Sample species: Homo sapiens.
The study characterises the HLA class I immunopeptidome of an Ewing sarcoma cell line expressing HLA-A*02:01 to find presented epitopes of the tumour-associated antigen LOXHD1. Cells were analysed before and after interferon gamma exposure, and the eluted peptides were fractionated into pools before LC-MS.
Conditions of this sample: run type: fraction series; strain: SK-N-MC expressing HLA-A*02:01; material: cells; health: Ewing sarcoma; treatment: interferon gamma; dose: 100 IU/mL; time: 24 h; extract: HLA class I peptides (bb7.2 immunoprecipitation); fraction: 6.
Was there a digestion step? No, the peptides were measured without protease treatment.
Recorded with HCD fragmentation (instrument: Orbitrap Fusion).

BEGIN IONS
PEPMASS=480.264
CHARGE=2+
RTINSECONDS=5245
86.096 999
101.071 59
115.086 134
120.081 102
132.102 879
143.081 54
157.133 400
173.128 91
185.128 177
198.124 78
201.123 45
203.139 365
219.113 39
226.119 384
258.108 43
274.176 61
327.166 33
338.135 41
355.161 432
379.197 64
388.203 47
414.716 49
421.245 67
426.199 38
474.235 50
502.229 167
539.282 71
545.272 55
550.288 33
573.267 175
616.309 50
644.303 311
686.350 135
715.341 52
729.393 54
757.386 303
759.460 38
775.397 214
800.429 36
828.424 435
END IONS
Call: ALPQEFAAL
Probability correct: 99%
Could also be: none
Chemical formula: C45H70N10O13 | Intensity explained: 90%
Peak assignments: {"y1": 132.102, "y2": 203.139, "y3": 274.176, "y4": 421.245, "y5": 550.288, "y7": 775.397, "b2": 185.128, "b5": 539.282, "b6": 686.350, "b7": 757.386, "b8": 828.424, "a2": 157.133, "a7": 729.393, "a8": 800.429, "internal-AA-CO": 115.086, "internal-AA": 143.081, "internal-PQ-CO": 198.124, "internal-FA": 219.113, "internal-PQ": 226.119, "internal-QE": 258.108, "internal-PQE": 355.161, "internal-PQEF": 502.229, "internal-PQEFA": 573.267, "internal-PQEFAA": 644.303, "Imm-L/I": 86.096, "Imm-Q": 101.071, "Imm-F": 120.081}